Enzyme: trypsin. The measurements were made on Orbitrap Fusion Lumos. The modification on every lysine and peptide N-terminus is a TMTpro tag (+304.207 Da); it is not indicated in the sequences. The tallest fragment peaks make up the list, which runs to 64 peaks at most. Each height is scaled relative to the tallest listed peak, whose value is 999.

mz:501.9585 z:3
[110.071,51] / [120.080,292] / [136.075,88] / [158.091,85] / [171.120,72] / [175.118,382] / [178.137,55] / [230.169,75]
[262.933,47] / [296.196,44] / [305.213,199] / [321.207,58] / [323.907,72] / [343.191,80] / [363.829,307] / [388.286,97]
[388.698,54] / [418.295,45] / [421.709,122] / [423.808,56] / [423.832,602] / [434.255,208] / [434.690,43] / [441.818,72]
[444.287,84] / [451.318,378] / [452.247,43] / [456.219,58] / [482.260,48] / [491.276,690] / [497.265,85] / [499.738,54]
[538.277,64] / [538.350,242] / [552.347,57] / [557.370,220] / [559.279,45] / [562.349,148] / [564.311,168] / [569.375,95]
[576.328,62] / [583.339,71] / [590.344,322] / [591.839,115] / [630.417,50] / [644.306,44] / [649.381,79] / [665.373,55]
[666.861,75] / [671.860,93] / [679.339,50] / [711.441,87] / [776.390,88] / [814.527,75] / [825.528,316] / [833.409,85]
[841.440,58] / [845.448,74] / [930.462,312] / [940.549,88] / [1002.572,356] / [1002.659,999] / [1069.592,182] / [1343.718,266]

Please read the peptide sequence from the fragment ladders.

The precursor at m/z 501.9585 with charge 3+ has a neutral mass of 1502.854 Da.

Beginning at water plus a proton (19.018), read the y ions from the C-terminus:
y1 175.118: +156.100 = R
y ion 564.311: +389.193 = a gap that this step does not resolve
y ion 679.339: +115.028 = D
y ion 776.390: +97.051 = P
y ion 833.409: +57.019 = G
y ion 930.462: +97.053 = P
End of the y ladder to MH+: 573.40 = tentatively L/I + R, after taking off the terminal +304.21, order unknown

In the b series, reading runs from the N-terminus and begins at a proton (1.007):
b ion 825.528: +824.521 = a gap that this step does not resolve
b ion 940.549: +115.021 = D
b ion 1069.592: +129.043 = E
The gap from the last b ion to the whole peptide (MH+, less water) is 416.26, which corresponds to a gap that this step does not resolve

Given the precursor mass, the b ion at 1069.592 and the y ion at 175.118 break bonds that are 260.16 apart: tentatively F + L/I, order unknown

Putting the steps together: <gap 573.40>PGPDE<gap 260.16>R. This is not a full sequence.

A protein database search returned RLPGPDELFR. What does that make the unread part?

[+304.2071]-RL weighs 573.392, for the gap of 573.40.
LF weighs 260.152, for the gap of 260.16.
Its calculated mass is 1502.853 Da, and the precursor gives 1502.854.

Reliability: 99%
Annotated peaks:
| m/z | ion |
|---|---|
| 120.08 | F immonium |
| 158.09 | y1-NH3 |
| 175.12 | y1 |
| 305.21 | intact tag |
| 388.70 | y6(2+) |
| 557.37 | b2-NH3 |
| 564.31 | y4 |
| 591.84 | b8(2+) |
| 665.37 | b9(2+) |
| 679.34 | y5 |
| 711.44 | b4-NH3 |
| 776.39 | y6 |
| 825.53 | b5 |
| 833.41 | y7 |
| 930.46 | y8 |
| 940.55 | b6 |
| 1069.59 | b7 |